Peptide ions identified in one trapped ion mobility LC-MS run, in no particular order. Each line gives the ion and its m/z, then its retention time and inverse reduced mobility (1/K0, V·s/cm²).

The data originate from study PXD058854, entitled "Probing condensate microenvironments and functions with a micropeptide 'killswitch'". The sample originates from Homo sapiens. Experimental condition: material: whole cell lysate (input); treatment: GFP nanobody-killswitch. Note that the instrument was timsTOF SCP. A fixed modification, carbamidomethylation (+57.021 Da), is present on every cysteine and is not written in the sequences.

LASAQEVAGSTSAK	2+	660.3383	15.9	0.942
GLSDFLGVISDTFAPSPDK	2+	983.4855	62.5	1.202
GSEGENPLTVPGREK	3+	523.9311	20.4	0.833
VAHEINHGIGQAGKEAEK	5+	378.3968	12.1	0.744
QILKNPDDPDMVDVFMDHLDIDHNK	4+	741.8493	49.9	0.948
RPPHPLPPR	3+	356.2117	11.7	0.730
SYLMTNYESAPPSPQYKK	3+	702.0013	28.7	0.927
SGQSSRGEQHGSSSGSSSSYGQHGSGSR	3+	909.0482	10.3	1.075
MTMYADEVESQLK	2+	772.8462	35.3	1.030
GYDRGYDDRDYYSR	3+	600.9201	15.7	0.853
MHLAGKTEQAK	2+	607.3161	11.0	0.953
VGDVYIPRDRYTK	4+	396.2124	21.0	0.723
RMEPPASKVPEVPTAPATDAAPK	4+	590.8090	27.6	0.934
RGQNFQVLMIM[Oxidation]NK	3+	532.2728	39.9	0.799
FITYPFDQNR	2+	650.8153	37.6	0.925
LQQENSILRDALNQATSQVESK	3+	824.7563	44.2	0.945
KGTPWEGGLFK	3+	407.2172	33.9	0.718
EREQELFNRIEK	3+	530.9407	23.7	0.811
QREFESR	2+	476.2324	10.9	0.814
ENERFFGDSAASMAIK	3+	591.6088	33.9	0.864
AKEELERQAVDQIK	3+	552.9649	19.0	0.849
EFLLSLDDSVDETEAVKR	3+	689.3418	44.0	0.941
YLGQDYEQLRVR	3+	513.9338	29.1	0.813
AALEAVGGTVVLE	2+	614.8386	43.0	0.922
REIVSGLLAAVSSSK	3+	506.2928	41.6	0.827
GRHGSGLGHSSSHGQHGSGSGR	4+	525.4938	9.5	0.759
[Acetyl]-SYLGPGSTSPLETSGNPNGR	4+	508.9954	28.3	0.746
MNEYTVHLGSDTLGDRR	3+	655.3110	27.7	0.920
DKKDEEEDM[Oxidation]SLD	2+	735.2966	17.7	0.994
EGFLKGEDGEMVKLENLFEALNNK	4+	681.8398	57.0	0.929
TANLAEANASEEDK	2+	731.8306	14.8	0.960
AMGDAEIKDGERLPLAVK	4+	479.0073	31.9	0.828
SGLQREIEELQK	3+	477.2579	28.8	0.779
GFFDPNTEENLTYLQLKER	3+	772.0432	45.1	1.013
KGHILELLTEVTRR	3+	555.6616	39.7	0.840
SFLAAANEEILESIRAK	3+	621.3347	49.5	0.890
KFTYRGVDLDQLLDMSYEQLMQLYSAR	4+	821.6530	62.9	0.984
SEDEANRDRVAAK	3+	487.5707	10.7	0.755